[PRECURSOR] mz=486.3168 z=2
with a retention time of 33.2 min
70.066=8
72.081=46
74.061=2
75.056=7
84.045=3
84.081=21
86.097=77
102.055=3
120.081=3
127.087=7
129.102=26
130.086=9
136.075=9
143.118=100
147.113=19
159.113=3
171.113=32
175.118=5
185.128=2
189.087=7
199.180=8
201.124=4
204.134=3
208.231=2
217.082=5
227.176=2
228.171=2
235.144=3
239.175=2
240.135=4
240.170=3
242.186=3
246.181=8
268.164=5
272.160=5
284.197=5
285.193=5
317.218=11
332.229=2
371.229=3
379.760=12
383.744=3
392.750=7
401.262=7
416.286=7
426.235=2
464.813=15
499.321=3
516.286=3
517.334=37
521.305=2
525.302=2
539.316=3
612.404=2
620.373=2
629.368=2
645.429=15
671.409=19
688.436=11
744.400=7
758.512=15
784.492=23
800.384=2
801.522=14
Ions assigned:
72.081: immonium V
74.061: immonium T
84.081: immonium K-NH3
86.097: immonium L/I
129.102: y1-H2O
130.086: y1-NH3
143.118: a2
147.113: y1
171.113: b2
199.180: int(IL-CO)
201.124: int(TV)
227.176: int(IL)
228.171: y2-H2O
246.181: y2
272.160: int(TVA)
284.197: b3
285.193: int(LK[+43.0058])
317.218: y3
371.229: int(TVAV)
392.750: y7-NH3++
401.262: y7++
416.286: y4
499.321: y5-H2O
517.334: y5
539.316: b5-NH3
671.409: y6-NH3
688.436: y6
784.492: y7-NH3
801.522: y7
Candidates:
1) GILK[+43.0058]TVAVK | 90%
Precursor error: +1.6 ppm
Explained intensity: 75%

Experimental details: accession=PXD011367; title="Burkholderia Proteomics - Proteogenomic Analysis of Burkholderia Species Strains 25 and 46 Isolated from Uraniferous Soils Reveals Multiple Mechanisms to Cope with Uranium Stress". The specimen is from Burkholderia sp. H5.7(2011). The peptides come from proteins digested with trypsin. Acquisition instrument: Q Exactive.